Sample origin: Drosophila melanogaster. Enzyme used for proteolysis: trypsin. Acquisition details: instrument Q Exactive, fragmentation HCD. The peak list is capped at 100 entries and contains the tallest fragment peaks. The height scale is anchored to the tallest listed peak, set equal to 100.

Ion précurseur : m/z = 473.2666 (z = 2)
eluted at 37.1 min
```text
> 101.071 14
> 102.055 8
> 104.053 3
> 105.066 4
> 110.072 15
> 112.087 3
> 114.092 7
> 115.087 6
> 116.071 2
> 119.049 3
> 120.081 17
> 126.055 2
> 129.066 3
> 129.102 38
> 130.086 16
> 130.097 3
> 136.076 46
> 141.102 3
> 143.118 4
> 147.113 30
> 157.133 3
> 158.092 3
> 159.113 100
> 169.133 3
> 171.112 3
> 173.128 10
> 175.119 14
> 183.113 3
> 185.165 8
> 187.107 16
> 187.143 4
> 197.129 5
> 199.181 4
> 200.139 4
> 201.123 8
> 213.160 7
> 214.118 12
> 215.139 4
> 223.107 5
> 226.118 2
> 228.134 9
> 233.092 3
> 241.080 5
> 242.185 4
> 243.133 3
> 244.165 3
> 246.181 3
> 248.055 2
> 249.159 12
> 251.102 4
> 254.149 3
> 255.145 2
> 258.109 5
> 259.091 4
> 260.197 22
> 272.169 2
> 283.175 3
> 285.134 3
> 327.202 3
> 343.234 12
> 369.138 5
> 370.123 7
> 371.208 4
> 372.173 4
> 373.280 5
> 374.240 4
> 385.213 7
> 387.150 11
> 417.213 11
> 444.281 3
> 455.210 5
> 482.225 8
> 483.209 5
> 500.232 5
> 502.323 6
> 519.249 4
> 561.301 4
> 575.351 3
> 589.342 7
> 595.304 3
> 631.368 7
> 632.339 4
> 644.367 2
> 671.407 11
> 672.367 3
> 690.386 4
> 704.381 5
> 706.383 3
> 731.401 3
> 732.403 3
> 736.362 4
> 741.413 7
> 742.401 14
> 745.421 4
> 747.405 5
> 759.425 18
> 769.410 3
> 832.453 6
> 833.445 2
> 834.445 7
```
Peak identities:
mz,ion
147.113,y1 +K
246.181,y2 +V
575.351,y5 +ELS
832.453,y7 +EQ
243.133,b2 +LE
500.232,b4 +QE
129.102,y1-H2O
130.086,y1-NH3
482.225,b4-H2O
483.209,b4-NH3
595.304,b5-H2O
215.139,a2
101.071,imm(Q)
102.055,imm(E)
Potential peptides:
* LEQELSVK [good]
Mods: none; Molecular formula: C41H72N10O15; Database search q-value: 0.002; Residues whose order the peaks leave open: L5-S6